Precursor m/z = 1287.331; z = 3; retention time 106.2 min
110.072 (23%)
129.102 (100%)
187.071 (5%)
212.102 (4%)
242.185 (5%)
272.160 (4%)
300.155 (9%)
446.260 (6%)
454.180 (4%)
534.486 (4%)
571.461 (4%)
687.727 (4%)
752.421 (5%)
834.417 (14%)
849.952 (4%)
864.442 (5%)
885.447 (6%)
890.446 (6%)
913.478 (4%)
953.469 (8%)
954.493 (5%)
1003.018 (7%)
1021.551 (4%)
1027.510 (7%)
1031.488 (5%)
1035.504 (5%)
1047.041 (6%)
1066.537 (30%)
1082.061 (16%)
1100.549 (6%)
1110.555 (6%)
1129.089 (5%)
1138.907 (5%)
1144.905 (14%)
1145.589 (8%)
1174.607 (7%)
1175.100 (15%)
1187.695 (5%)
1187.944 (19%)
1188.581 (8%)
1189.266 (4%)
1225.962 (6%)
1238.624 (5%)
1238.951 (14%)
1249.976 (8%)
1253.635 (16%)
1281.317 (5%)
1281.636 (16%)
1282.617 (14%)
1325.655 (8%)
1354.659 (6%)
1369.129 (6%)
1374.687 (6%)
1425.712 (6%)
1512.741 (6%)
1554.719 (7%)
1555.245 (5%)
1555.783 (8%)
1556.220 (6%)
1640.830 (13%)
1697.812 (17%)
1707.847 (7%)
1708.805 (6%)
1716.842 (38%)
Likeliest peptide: DAIKPNLMQTLEGTPVFVHAGPFANIAHGNSSVLADK
Conf.: 0.90
Chemical formula: C172H271N47O52S; Calculated mass: 3858.9727 Da; Bond coverage: 15 of 36; Source protein: Monofunctional C1-tetrahydrofolate synthase, mitochondrial (MTHFD1L, Q6UB35); Residues: 660-696; Organism: Homo sapiens; Observed mass: 3858.971 Da
Fragment ions:
| m/z | ion |
|---|---|
| 110.072 | imm(H) |
| 129.102 | y(1)-H2O |
| 187.071 | b(2) |
| 272.160 | a(3) |
| 300.155 | b(3) |
| 446.260 | y(4) |
| 752.421 | b(7) |
| 890.446 | y(9) |
| 953.469 | y(19) 2+ |
| 1003.018 | y(20) 2+ |
| 1027.510 | y(10) |
| 1082.061 | b(20) 2+ |
| 1110.555 | b(21) 2+ |
| 1174.607 | y(23) 2+ |
| 1175.100 | y(23) 2+ isotope |
| 1253.635 | y(25) 2+ |
| 1281.317 | p-H2O 3+ |
| 1281.636 | p-NH3 3+ |
| 1325.655 | y(13) |
| 1374.687 | y(27) 2+ |
| 1512.741 | b(14) |
| 1640.830 | y(16) |
| 1707.847 | b(33) 2+ |
| 1716.842 | y(33) 2+ |

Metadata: Species of origin: Homo sapiens. Enzyme used for proteolysis: trypsin. Fragmentation mode: HCD.